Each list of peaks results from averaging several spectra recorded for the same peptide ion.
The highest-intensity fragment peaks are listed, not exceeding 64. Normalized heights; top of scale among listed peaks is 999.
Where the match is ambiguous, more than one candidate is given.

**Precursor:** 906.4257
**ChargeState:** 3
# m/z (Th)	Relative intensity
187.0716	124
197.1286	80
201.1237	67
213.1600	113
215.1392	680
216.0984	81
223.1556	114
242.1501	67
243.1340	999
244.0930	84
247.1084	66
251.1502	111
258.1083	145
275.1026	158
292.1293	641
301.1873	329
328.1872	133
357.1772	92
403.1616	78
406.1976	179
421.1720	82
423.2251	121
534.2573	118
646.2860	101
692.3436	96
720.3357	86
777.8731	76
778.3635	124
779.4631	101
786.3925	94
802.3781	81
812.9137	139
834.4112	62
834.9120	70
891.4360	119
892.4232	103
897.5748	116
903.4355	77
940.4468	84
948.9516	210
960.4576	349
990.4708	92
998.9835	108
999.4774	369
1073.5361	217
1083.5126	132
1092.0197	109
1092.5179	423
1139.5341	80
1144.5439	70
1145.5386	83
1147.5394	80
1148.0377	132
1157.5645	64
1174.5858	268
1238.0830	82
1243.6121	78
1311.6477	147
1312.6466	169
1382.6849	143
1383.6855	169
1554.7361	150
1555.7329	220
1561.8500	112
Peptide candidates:
1. LEYQWTN(deam)NIGDAHTIGTRPDNGML | fairly confident, 85%
2. LEYQWTNN(deam)IGDAHTIGTRPDNGML | doubtful, 15%
PTMs: deamidation on N7 | Formula: C117H177N33O40S | Calculated mass: 2716.2551 Da | Explained intensity: 73% | Organism: Escherichia coli | Residues the ladder does not order: L1-E2, G10-D11, P19-L24
Fragment ions under the best match: 646.2860 = y6, 802.3781 = y7, 903.4355 = y8, 960.4576 = y9, 1073.5361 = y10, 1174.5858 = y11, 1311.6477 = y12, 1382.6849 = y13, 1554.7361 = y15, 777.8731 = y15++, 834.4112 = y16++, 891.4360 = y17++, 948.9516 = y18++, 999.4774 = y19++, 1092.5179 = y20++, 1238.0830 = y22++, 243.1340 = b2, 406.1976 = b3, 534.2573 = b4, 720.3357 = b5, 1157.5645 = y11-NH3, 990.4708 = y19-H2O++, 1083.5126 = y20-H2O++, 1147.5394 = y21-H2O++, 1148.0377 = y21-NH3++, 1145.5386 = b9-H2O, 215.1392 = a2, 692.3436 = a5, 187.0716 = internal DA, 244.0930 = internal GDA, 292.1293 = internal YQ, 357.1772 = internal IGDA, 403.1616 = internal WTN(deam), 421.1720 = internal EYQ, 778.3635 = y15++ isotope, 834.9120 = y16++ isotope, 1312.6466 = y12 isotope, 1383.6855 = y13 isotope, 1555.7329 = y15 isotope

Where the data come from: The origin of the sample is Escherichia coli. Peptide fragmentation: HCD.